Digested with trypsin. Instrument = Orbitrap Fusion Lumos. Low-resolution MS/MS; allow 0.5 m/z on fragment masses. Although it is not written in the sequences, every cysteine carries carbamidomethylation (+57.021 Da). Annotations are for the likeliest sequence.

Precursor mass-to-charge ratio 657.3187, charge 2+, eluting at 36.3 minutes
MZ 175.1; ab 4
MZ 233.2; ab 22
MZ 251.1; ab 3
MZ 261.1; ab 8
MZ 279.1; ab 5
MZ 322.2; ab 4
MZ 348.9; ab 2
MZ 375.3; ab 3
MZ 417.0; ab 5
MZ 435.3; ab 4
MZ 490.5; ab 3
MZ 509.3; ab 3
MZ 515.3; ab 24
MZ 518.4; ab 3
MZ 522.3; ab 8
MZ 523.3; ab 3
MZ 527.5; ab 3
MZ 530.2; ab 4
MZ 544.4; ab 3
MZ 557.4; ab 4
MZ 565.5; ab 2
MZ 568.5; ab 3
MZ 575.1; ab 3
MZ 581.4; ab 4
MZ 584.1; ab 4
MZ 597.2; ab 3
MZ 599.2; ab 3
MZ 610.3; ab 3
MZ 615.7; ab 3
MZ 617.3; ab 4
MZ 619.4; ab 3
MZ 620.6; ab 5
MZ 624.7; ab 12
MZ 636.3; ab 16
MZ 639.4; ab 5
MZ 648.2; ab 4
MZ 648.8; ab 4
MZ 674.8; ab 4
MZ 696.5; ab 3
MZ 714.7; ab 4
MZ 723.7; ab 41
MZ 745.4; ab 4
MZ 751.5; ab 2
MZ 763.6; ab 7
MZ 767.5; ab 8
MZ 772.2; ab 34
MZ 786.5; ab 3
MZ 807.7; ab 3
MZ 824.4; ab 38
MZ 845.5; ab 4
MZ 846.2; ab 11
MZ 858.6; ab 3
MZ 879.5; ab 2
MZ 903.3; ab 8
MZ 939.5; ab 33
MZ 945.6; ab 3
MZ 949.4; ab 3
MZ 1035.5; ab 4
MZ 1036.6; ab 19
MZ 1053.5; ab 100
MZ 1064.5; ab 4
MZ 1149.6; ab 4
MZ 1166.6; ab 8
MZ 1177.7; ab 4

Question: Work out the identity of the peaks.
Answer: 175.1 y1; 233.2 a2; 261.1 b2; 322.2 y2; 375.3 b3; 435.3 y3; 522.3 y4; 523.3 y4+i; 530.2 b5-NH3; 619.4 y5-NH3; 636.3 y5; 767.5 y6; 824.4 y7; 879.5 b8; 939.5 y8; 1035.5 y9-H2O; 1036.6 y9-NH3; 1053.5 y9; 1149.6 y10-NH3; 1166.6 y10

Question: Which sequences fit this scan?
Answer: FLNDGMNSLFR (confident)